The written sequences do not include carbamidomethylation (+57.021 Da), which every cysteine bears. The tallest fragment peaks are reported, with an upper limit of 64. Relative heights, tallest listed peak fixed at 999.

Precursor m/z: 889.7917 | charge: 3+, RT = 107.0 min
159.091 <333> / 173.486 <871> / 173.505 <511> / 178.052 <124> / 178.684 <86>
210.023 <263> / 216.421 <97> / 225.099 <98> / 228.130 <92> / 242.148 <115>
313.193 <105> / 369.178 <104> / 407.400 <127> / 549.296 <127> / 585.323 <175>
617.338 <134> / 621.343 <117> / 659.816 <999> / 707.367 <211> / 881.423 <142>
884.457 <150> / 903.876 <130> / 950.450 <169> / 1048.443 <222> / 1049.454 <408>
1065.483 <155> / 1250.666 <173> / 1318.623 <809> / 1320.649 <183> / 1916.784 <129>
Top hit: DKELVQVQGPGVVPGVDNESASSSIR (probable, 90%)
Molecular formula: C112H187N33O42 | Calculated mass: 2666.3511 Da | Share of listed intensity explained: 43% | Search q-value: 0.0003 | From protein: Proton-activated chloride channel (Pacc1, Q9D771) | Residues: 31-56 | Species: Mus musculus | Measured neutral mass: 2666.353 Da | Order not shown by the fragments: D1-V5, Q6-V12, P14-V16, N18-E19, S20-A21, S22-R26
Fragment annotation:
- internal PGVD, 369.18
- y5, 549.30
- b5, 585.32
- y13++, 659.82
- y7, 707.37
- y9, 950.45
- y10-NH3, 1048.44
- y10, 1065.48
- b12, 1250.67
- y13, 1318.62

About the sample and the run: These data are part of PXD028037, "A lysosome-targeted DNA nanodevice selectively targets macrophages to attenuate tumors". Organism(s): Mus musculus. Digest: trypsin. These are HCD spectra acquired on Orbitrap Fusion Lumos.